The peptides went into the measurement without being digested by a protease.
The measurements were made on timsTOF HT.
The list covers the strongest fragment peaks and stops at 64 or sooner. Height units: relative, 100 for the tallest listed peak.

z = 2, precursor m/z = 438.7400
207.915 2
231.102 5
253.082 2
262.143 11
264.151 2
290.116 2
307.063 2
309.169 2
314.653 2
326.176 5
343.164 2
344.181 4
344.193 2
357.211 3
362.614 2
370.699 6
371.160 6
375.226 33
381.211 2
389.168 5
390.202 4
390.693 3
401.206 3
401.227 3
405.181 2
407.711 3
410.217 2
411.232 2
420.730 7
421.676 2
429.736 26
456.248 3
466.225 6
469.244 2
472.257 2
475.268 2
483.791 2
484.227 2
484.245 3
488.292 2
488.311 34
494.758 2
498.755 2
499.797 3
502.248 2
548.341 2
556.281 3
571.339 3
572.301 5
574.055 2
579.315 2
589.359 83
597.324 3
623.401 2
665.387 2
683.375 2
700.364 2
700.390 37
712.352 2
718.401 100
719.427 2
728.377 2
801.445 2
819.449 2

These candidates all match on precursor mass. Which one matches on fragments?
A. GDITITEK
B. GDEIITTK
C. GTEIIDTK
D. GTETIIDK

GTETIIDK, labeled D.

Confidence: almost certain, 99%
What each peak is: y2 = 262.143; internal-ETI = 344.181; y3-H2O = 357.211; b4-H2O = 371.160; y3 = 375.226; b4 = 389.168; y7-H2O(2+) = 401.227; precursor-H2O(2+) = 429.736; b5-H2O = 484.245; y4 = 488.311; b5 = 502.248; y5 = 589.359; b6-H2O = 597.324; y6-H2O = 700.390; b7-H2O = 712.352; y6 = 718.401; y7-H2O = 801.445; y7 = 819.449